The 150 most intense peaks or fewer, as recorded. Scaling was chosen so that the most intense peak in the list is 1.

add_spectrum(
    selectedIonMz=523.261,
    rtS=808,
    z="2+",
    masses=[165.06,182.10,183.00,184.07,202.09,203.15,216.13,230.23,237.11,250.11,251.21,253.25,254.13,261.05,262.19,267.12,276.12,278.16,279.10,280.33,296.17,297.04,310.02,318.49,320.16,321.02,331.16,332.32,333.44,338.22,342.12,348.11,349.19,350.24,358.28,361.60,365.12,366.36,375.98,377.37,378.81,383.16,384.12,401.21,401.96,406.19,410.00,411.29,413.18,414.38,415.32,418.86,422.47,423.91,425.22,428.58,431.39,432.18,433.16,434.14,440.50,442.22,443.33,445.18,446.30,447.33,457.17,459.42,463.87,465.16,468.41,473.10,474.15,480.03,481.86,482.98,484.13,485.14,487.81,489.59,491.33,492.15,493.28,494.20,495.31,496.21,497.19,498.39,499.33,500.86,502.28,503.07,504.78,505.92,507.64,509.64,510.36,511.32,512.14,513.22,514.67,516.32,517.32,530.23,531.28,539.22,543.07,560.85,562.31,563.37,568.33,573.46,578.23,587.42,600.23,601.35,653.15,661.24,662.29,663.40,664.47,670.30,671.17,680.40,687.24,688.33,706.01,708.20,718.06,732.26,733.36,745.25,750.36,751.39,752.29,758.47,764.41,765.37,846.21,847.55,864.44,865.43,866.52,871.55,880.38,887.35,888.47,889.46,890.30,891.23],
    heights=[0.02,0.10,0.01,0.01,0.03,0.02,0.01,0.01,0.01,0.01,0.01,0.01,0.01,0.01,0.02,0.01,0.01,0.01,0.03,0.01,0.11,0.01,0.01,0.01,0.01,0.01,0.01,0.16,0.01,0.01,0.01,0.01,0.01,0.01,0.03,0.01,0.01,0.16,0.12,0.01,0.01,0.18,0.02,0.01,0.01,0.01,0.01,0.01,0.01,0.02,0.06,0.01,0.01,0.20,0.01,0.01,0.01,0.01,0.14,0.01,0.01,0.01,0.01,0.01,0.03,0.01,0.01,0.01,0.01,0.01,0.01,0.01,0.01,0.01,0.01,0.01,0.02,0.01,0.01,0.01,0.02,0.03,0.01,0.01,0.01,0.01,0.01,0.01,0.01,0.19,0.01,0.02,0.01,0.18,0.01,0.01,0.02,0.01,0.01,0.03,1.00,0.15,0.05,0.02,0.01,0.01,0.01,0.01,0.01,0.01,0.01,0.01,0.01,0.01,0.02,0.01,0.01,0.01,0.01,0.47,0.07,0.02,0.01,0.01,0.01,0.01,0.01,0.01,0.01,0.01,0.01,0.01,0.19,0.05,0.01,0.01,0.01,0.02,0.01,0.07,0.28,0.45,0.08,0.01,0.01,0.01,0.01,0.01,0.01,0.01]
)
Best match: [TMT6plex]-QSAFSNY
Conf.: 0.99
Modifications: a TMT 6/10/11-plex tag on the N-terminus
Elemental formula: C44[13C]4H69N10[15N]O15
Share of listed intensity explained: 51%
Backbone bonds with an ion: 5 of 6
From protein: Insulin receptor substrate 4 (IRS4, O14654)
Location: 953-959
Organism: Homo sapiens
Neutral mass: 1044.507 Da
Specificity: one end was not made by the enzyme
Order not fixed by the main ion series: S2-A3
Peaks accounted for: y1-NH3 (165.06) | y1 (182.10) | y2-NH3 (279.10) | y2 (296.17) | b1 (358.28) | y3 (383.16) | y3 isotope (384.12) | y4-NH3 (513.22) | parent-H2O++ (514.67) | b3 (516.32) | b3 isotope (517.32) | y4 (530.23) | y4 isotope (531.28) | b4 (663.40) | b4 isotope (664.47) | b5 (750.36) | b5 isotope (751.39) | b6-NH3 (847.55) | b6 (864.44)

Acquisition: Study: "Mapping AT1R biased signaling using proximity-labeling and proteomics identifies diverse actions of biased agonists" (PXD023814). The sample is from Homo sapiens. Protease used: trypsin. Which fragmentation method? CID. Fragment tolerance: 0.5 m/z.